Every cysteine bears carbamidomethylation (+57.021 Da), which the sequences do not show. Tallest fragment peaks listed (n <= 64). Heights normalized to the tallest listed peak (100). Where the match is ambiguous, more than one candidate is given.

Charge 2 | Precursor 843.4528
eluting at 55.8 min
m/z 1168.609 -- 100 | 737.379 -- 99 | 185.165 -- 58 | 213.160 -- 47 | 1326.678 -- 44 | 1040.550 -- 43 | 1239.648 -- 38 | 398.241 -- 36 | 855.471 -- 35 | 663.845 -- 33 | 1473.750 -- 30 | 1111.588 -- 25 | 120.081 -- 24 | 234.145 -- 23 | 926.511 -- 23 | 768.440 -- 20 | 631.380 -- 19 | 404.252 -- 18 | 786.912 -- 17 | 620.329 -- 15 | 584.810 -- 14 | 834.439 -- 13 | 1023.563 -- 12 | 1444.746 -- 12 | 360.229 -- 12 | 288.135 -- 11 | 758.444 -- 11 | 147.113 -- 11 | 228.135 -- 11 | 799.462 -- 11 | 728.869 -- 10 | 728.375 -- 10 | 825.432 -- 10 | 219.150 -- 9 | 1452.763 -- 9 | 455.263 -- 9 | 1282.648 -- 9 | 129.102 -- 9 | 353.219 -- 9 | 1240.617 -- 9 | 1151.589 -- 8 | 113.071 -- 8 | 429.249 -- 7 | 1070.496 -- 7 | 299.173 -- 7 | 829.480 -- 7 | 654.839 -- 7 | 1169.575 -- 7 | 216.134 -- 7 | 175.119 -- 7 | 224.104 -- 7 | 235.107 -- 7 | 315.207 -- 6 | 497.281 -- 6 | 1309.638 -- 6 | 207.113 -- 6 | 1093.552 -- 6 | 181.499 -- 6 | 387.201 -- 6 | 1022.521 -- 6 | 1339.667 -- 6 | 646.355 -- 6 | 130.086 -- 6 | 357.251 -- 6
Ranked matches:
1. IVFSAGANASHNLGLSK [99%]
Formula: C74H120N22O23
Theoretical neutral mass: 1684.8897 Da
Mass error: +0.8 ppm
Share of listed intensity explained: 82%
Backbone bonds with an ion: 16 of 16
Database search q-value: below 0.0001
Protein: Large ribosomal subunit protein uL22c (rpl22, P23408)
Protein's organism: Pisum sativum
Order not fixed by the main ion series: none
Ions assigned: imm. F at 120.081, y1-H2O at 129.102, y1-NH3 at 130.086, y1 at 147.113, a2 at 185.165, int(FS-CO) at 207.113, b2 at 213.160, y2-H2O at 216.134, int(NL) at 228.135, y2 at 234.145, int(FS) at 235.107, b3 at 360.229, int(NLGL) at 398.241, y4 at 404.252, b4-H2O at 429.249, y12^2 at 584.810, y13^2 at 620.329, y6 at 631.380, b7 at 646.355, y14-H2O^2 at 654.839, y14^2 at 663.845, y15-H2O^2 at 728.375, y15-NH3^2 at 728.869, y15^2 at 737.379, y7 at 768.440, y16^2 at 786.912, y8 at 855.471, y9 at 926.511, y10 at 1040.550, y11 at 1111.588, y12-NH3 at 1151.589, y12 at 1168.609, b12 at 1169.575, y13 at 1239.648, b13 at 1282.648, y14 at 1326.678, b14 at 1339.667, b15 at 1452.763, y15 at 1473.750

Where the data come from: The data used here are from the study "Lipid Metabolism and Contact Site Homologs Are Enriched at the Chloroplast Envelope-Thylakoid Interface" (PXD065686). Sample from Lathyrus oleraceus. Recorded for this sample: material: chloroplast membrane fraction; extract: sucrose gradient membrane fraction, in-gel tryptic digest. Digest: trypsin. MS/MS acquired on Orbitrap Eclipse.